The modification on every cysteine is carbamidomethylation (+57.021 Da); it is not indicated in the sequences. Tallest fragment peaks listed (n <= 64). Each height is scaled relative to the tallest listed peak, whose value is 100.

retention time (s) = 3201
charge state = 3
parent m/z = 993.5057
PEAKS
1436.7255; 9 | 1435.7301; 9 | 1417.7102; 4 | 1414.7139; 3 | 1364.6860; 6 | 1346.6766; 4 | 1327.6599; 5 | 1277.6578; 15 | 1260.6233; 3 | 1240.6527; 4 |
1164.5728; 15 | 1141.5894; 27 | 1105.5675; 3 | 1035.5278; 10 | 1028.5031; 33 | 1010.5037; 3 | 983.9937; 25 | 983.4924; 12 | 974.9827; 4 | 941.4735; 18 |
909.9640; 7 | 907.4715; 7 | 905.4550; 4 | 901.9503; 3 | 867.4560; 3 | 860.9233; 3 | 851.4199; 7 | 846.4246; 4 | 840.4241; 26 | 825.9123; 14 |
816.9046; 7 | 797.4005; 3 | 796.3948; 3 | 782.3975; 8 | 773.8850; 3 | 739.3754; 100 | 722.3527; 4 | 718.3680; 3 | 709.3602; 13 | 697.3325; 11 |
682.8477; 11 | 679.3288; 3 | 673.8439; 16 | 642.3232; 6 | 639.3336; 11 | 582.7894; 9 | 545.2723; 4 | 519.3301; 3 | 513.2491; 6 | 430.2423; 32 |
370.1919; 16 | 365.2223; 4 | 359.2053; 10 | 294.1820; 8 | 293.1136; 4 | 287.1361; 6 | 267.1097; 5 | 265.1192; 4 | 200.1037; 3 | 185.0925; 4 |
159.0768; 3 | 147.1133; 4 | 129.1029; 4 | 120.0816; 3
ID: WPQTPSPLQELSAQSSVLSTTPPDAPSR selected as M+1
Est. probability: 90%
Elemental formula: C130H205N35O45 | Theoretical neutral mass: 2976.4829 Da | Bond coverage: 19 of 27 | Source protein: Amphoterin-induced protein 3 (AMIGO3, Q86WK7) | Measured neutral mass: 2977.495 Da (M+1 peak) | Residues the ladder does not order: W1-T4, P5-S6, P7-L8, P26-R28
Annotation:
159.0768  internal SA
185.0925  internal PS
200.1037  internal AQ
287.1361  internal SAQ
359.2053  y3
370.1919  y7++
430.2423  y4
513.2491  b4
545.2723  y5
642.3232  y6
679.3288  b6-H2O
697.3325  b6
722.3527  y7-NH3
739.3754  y7
840.4241  y8
907.4715  b8
941.4735  y9
1028.5031  y10
1035.5278  b9
1141.5894  y11
1164.5728  b10
1240.6527  y12
1260.6233  b11-NH3
1277.6578  b11
1346.6766  b12-H2O
1364.6860  b12
1414.7139  y14
1417.7102  b13-H2O
1435.7301  b13
1436.7255  b13 iso1

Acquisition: The biological source of the sample is Homo sapiens. Proteins were cut into peptides with trypsin. Fragmentation | HCD.